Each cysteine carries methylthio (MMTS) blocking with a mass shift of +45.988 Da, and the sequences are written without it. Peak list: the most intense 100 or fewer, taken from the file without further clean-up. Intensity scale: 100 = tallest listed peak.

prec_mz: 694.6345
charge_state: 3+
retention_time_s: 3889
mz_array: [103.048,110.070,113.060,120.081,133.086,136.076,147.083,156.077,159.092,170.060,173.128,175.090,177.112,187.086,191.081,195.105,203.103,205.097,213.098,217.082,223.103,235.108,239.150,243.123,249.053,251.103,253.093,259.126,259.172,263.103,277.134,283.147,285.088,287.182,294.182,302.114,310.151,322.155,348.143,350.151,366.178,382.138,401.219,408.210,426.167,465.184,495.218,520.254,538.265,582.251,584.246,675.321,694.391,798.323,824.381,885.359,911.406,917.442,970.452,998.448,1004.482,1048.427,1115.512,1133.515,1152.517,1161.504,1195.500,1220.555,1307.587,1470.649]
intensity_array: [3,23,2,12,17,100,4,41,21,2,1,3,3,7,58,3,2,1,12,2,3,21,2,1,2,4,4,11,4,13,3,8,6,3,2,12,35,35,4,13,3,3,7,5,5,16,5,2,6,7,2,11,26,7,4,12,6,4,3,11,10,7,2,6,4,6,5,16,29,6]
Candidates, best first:
* YWDFYSSESLEHDLPGH - 99%
PTMs: none | Chemical formula: C96H124N22O31 | Intensity explained: 62% | Bond coverage: 12 of 16 | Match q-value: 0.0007 | Observed mass: 2080.882 Da | Peptide ends: one end was not made by the enzyme
Peak annotations: 136.076 immonium Y | 156.077 y1 | 310.151 y3 | 322.155 a2 | 1307.587 y12 | 110.070 immonium H | 235.108 DF-CO internal | 159.092 immonium W | 1220.555 y11 | 263.103 DF internal | 350.151 b2 | 213.098 y2 | 120.081 immonium F | 302.114 WD internal | 675.321 y6 | 1004.482 y9 | 1470.649 y13 | 1133.515 y10 | 538.265 y5 | 426.167 DFY internal | 495.218 LEHD internal | 917.442 y8 | 253.093 HD internal | 251.103 YS internal | 366.178 HDL internal | 382.138 EHD internal | 1115.512 y10-H2O | 520.254 y5-H2O | 217.082 SE internal

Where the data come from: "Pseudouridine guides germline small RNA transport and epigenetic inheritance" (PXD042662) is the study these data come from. The sample was sourced from Arabidopsis thaliana. The study asks whether pseudouridine marks inherited germline small RNAs in Arabidopsis and mouse. This proteomics part immunoprecipitates GFP-tagged NHP2, a cofactor of the pseudouridine synthase DKC1, from Arabidopsis plants and compares it with control immunoprecipitations from wild-type Col-0 plants to find interacting proteins such as Argonautes. Anti-GFP magnetic bead co-IP from GFP-NHP2 or Col-0 tissue; in-solution trypsin digestion (TCEP, MMTS); Evosep One 88 min gradient on C18 column; Orbitrap Exploris 480, positive mode DDA, HCD. enzyme=trypsin. Instrument of acquisition: Orbitrap Exploris 480.